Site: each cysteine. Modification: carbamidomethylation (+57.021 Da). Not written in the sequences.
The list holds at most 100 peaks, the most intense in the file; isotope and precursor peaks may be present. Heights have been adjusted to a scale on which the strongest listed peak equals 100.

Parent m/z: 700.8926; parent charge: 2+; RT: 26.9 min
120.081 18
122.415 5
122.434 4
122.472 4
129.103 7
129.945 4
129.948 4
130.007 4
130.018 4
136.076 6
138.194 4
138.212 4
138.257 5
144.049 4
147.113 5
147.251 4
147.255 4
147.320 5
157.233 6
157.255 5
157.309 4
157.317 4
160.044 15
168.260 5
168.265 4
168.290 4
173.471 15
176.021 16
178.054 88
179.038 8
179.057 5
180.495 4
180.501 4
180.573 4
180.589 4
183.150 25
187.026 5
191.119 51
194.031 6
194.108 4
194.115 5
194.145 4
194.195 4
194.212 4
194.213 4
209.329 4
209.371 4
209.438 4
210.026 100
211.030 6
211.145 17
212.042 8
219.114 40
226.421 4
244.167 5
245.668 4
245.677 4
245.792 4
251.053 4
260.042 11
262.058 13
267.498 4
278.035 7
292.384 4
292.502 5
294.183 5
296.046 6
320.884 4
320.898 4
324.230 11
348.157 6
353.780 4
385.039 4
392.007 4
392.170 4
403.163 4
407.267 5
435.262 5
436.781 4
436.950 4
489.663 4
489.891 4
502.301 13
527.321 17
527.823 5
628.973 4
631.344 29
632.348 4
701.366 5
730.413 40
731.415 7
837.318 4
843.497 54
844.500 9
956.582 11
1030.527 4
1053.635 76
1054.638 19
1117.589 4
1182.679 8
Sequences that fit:
1. AFEPILVEGNAIK [0.99]
Modifications: none; Monoisotopic mass: 1399.7711 Da; Error: -0.3 ppm; Share of listed intensity explained: 41%; Backbone bonds with an ion: 8 of 12; Protein: DNA-directed RNA polymerase subunit beta' (rpoC, Q1Q127); Position in protein: 432-444; Protein's organism: Kuenenia stuttgartiensis; Precursor neutral mass: 1399.771 Da; Cleavage: one end was not made by the enzyme
Annotation: 1053.635 y10+, 843.497 y8+, 191.119 a2+, 219.114 b2+, 730.413 y7+, 631.344 y6+, 1054.638 y10+ isotope, 120.081 immonium F, 527.321 y10++, 502.301 y5+, 956.582 y9+, 324.230 internal PIL, 844.500 y8+ isotope, 1182.679 y11+, 731.415 y7+ isotope, 129.103 y1-H2O+, 348.157 b3+, 527.823 y10++ isotope, 147.113 y1+, 632.348 y6+ isotope

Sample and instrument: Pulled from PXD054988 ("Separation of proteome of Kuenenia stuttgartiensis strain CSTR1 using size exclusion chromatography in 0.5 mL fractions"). Origin (species): Candidatus Kuenenia stuttgartensis. Experimental condition: run type: fraction series; strain: CSTR1; material: cell extract; extract: size exclusion fraction F4 (0.5 mL); fraction: F4. Proteins were cut into peptides with trypsin. Spectra were acquired by HCD fragmentation; the instrument was Orbitrap Fusion.